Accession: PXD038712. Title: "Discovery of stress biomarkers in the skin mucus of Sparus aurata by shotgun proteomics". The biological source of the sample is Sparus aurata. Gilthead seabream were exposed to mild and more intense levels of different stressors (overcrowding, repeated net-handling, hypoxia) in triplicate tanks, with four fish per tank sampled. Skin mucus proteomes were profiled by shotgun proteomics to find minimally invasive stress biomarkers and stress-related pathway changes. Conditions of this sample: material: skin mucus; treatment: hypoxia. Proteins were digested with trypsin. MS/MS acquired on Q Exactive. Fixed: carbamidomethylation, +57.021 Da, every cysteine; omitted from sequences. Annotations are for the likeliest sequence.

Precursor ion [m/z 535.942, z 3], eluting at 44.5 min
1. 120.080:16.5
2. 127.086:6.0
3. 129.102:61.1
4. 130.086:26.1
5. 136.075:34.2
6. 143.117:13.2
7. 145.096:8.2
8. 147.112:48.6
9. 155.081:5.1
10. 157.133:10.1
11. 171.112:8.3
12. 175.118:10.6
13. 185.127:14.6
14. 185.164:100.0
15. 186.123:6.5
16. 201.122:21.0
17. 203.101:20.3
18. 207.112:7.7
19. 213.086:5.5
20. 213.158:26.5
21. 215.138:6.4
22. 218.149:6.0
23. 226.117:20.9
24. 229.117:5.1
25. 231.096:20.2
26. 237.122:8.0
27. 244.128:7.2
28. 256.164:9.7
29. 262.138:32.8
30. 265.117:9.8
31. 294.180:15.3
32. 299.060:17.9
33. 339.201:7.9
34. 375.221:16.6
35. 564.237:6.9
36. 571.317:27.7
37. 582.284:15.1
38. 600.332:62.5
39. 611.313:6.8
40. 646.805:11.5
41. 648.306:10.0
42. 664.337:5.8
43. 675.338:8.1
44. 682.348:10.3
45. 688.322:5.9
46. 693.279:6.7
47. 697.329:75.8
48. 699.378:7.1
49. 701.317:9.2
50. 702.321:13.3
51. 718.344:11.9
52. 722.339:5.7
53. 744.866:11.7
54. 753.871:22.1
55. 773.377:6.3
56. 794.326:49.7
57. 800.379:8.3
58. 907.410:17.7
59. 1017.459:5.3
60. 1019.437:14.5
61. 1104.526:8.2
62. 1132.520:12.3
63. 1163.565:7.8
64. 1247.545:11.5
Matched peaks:
mz,ion
147.112,y1
262.138,y2
375.221,y3
600.332,y5
1163.565,y9
582.284,y9^2+
646.805,y10^2+
697.329,y11^2+
753.871,y12^2+
213.158,b2
129.102,y1-18
130.086,y1-17
244.128,y2-18
688.322,y11-18^2+
744.866,y12-18^2+
185.164,a2
201.122,int(LD-28)
203.101,int(TE-28)
213.086,int(DP)
215.138,int(LT)
226.117,int(PQ)
229.117,int(LD)
231.096,int(TE)
339.201,int(PQL)
564.237,int(YERD)
136.075,Imm-Y
Candidate sequences:
1. VLTEYERDPQLDK 99%
Elemental formula: C70H112N18O25; Backbone bonds with an ion: 8 of 12; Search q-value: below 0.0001; Source protein: Envoplakin-like (LOC115575925, A0A671U1Y1); Position in protein: 1001-1013